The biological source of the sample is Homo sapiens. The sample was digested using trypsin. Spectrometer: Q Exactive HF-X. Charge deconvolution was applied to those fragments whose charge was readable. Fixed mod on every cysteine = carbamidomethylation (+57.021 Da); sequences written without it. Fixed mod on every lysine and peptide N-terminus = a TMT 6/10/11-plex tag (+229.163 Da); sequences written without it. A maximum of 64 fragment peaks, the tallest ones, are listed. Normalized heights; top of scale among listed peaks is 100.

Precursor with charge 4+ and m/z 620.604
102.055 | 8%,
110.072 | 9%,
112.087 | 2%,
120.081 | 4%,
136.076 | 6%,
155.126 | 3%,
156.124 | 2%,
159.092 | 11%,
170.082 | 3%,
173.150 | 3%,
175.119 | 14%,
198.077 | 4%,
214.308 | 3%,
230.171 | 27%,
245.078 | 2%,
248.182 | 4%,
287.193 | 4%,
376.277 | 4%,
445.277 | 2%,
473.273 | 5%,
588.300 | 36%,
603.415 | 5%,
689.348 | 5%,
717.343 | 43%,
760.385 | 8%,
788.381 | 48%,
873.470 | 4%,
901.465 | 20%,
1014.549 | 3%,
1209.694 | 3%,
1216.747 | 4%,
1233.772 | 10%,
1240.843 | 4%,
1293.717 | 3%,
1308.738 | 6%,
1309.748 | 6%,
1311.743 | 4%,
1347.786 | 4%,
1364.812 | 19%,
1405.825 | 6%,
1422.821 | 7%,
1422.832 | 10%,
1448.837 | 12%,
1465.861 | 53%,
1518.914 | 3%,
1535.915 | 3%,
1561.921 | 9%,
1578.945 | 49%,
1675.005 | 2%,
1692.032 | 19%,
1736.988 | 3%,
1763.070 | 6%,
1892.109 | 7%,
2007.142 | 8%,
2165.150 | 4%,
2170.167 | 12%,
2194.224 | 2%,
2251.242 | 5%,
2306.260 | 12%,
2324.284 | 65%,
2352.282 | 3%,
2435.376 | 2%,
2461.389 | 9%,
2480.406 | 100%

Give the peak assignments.
y_1 +R = 175.119; y_3 +KA = 603.415; y_7 = 1233.772; y_8 +M = 1364.812; y_9 +T = 1465.861; y_10 +L = 1578.945; y_11 +L = 1692.032; y_12 +A = 1763.070; y_13 +E = 1892.109; y_14 +D = 2007.142; b_1 +G = 287.193; b_2 +W = 473.273; b_3 +D = 588.300; b_4 +E = 717.343; b_5 +A = 788.381; b_6 +L = 901.465; b_7 +L = 1014.549; y_7-NH3 = 1216.747; y_8-NH3 = 1347.786; y_9-NH3 = 1448.837; y_10-NH3 = 1561.921; y_11-NH3 = 1675.005; a_2 = 445.277; a_4 = 689.348; a_5 = 760.385; a_6 = 873.470; internal-DE = 245.078; Imm-E = 102.055; Imm-R-NH3 = 112.087; Imm-W = 159.092; whole tag = 230.171

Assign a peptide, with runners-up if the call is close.
GWDEALLTMSKGEKAR
Estimated confidence: 99%